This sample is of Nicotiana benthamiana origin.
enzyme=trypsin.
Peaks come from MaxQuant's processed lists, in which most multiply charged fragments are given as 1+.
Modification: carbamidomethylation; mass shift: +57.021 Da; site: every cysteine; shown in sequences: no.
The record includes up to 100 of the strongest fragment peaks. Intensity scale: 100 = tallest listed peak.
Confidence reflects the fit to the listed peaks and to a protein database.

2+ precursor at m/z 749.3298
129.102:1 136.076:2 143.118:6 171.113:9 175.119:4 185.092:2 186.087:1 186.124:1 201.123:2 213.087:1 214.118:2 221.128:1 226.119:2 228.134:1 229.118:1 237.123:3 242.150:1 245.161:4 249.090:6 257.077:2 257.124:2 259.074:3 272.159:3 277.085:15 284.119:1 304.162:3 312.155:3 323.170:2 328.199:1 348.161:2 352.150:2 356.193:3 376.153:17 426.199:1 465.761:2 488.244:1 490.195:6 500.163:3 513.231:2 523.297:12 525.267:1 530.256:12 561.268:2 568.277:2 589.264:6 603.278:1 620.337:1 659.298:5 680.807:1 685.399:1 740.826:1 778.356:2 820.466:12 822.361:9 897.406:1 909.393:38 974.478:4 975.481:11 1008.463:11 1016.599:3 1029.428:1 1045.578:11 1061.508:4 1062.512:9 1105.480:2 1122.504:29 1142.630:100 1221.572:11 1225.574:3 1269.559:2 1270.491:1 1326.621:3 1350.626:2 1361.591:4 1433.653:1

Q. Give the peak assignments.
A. 175.119 [y1], 304.162 [y2], 530.256 [y4], 659.298 [y5], 822.361 [y6], 909.393 [y7], 1008.463 [y8], 1122.504 [y9], 1221.572 [y10], 1350.626 [y11], 277.085 [b2], 376.153 [b3], 490.195 [b4], 589.264 [b5], 513.231 [y4-NH3], 1105.480 [y9-NH3], 213.087 [b2-CH4SO], 259.074 [b2-H2O], 312.155 [b3-CH4SO], 426.199 [b4-CH4SO], 525.267 [b5-CH4SO], 249.090 [a2], 348.161 [a3], 561.268 [a5], 186.124 [int. VN-CO], 201.123 [int. EV-CO], 214.118 [int. VN], 229.118 [int. EV], 136.076 [imm(Y)]

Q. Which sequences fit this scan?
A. M[+15.9949]EVNVSYEPEER
Probability correct: 0.99

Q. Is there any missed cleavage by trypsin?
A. No missed cleavages.

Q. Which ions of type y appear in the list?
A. y1, y2, y4, y5, y6, y7, y8, y9, y10 and y11.

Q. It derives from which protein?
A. Nuclear pore complex protein gp210a (Nbgp210a, W6JLF3), residues 1824 to 1835.